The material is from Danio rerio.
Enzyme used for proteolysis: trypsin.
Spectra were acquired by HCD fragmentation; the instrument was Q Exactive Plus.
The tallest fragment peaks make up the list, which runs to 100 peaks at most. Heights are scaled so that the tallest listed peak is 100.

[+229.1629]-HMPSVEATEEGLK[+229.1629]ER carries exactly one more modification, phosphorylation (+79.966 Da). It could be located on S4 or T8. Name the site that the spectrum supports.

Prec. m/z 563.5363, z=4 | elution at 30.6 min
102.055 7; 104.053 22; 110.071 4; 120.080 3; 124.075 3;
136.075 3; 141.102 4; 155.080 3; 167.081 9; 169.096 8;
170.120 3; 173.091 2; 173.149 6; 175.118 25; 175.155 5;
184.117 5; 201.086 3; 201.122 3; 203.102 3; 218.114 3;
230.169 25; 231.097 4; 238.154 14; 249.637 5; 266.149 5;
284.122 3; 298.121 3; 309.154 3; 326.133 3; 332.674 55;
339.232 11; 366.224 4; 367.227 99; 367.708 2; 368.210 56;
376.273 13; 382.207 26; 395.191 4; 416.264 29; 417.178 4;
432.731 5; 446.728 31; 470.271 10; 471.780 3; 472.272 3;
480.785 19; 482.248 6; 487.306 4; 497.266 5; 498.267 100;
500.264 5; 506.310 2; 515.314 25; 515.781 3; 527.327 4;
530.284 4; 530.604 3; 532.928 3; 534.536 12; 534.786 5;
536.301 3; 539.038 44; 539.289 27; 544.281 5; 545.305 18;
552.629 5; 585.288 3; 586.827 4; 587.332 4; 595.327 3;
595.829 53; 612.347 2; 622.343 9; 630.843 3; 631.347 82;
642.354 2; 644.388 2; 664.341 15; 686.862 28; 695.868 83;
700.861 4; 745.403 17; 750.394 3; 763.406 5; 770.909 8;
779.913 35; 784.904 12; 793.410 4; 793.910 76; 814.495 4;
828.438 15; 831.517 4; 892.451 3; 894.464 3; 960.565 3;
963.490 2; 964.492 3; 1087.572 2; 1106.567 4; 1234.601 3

Judged by y(8)(2+) at 595.829, y(9)(2+) at 631.347 and y(10)(2+) at 695.868, the fit is to S4 and not to T8. The location is S4: [+229.1629]-HMPS[+79.9663]VEATEEGLK[+229.1629]ER.

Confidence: confident, 99%
Assignments: 175.118 [y(1)]; 831.517 [y(5)]; 416.264 [y(5)(2+)]; 960.565 [y(6)]; 480.785 [y(6)(2+)]; 545.305 [y(7)(2+)]; 595.829 [y(8)(2+)]; 631.347 [y(9)(2+)]; 695.868 [y(10)(2+)]; 745.403 [y(11)(2+)]; 497.266 [y(11)(3+)]; 585.288 [y(13)(3+)]; 367.227 [b(1)]; 184.117 [b(1)(2+)]; 498.267 [b(2)]; 249.637 [b(2)(2+)]; 644.388 [y(3)-NH3]; 814.495 [y(5)-NH3]; 471.780 [y(6)-H2O(2+)]; 472.272 [y(6)-NH3(2+)]; 536.301 [y(7)-H2O(2+)]; 586.827 [y(8)-H2O(2+)]; 622.343 [y(9)-H2O(2+)]; 686.862 [y(10)-H2O(2+)]; 779.913 [y(12)-H3PO4(2+)]; 828.438 [y(13)-H3PO4(2+)]; 664.341 [b(4)-H3PO4]; 332.674 [b(4)-H3PO4(2+)]; 763.406 [b(5)-H3PO4]; 382.207 [b(5)-H3PO4(2+)]; 892.451 [b(6)-H3PO4]; 446.728 [b(6)-H3PO4(2+)]; 963.490 [b(7)-H3PO4]; 482.248 [b(7)-H3PO4(2+)]; 339.232 [a(1)]; 470.271 [a(2)]; 539.038 [parent-H3PO4(4+)]; 155.080 [AT-H2O internal]; 173.091 [AT internal]; 201.086 [EA internal]; 203.102 [TE-CO internal]; 231.097 [TE internal]; 487.306 [K[+229.1629]E internal]; 102.055 [imm(E)]; 104.053 [imm(M)]; 110.071 [imm(H)]; 230.169 [intact tag]; 539.289 [parent-H3PO4(4+) M+1]; 587.332 [y(8)-H2O(2+) M+1]; 964.492 [b(7)-H3PO4 M+1]